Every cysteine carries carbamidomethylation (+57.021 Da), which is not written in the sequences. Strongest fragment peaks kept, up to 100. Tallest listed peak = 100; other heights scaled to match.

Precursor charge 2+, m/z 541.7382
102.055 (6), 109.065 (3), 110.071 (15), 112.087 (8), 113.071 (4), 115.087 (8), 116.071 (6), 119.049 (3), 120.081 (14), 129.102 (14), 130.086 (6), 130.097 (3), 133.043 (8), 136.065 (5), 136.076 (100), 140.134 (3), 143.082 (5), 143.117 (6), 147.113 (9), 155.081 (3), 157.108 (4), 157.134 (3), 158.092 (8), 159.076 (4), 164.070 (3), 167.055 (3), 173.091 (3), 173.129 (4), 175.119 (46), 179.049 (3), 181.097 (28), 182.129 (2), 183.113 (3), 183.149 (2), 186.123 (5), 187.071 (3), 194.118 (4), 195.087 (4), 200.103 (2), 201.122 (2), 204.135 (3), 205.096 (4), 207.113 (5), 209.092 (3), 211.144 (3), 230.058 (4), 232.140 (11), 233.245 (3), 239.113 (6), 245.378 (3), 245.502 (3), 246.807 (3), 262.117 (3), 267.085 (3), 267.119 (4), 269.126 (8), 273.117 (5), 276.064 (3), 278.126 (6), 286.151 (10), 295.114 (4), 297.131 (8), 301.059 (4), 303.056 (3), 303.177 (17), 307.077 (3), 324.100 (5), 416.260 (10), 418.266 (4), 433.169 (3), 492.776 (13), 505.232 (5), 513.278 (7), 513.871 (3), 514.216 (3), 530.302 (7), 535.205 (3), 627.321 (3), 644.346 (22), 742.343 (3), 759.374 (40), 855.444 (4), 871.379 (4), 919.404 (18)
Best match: YCDNNLAGR, probability 0.99
Chemical formula: C43H67N15O16S; Monoisotopic mass: 1081.4611 Da; Error: +0.7 ppm; Explained intensity: 50%; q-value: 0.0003; Observed mass: 1081.462 Da; Stretches of unproven order: none
Fragment annotation: 136.076 [Imm-Y] | 175.119 [y1] | 759.374 [y7] | 644.346 [y6] | 919.404 [y8] | 303.177 [y3] | 232.140 [y2] | 286.151 [y3-NH3] | 416.260 [y4] | 133.043 [Imm-C(cam)] | 112.087 [Imm-R-NH3] | 158.092 [y1-NH3] | 530.302 [y5] | 513.278 [y5-NH3] | 324.100 [b2] | 157.108 [y1-H2O] | 276.064 [internal CD] | 742.343 [y7-NH3] | 627.321 [y6-NH3]

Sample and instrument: Organism(s): Arabidopsis thaliana. Experimental condition: genotype: FER-GFP transgenic; treatment: FER-GFP pull-down. Proteins were subjected to digestion with trypsin. Instrument: Q Exactive Plus, HCD.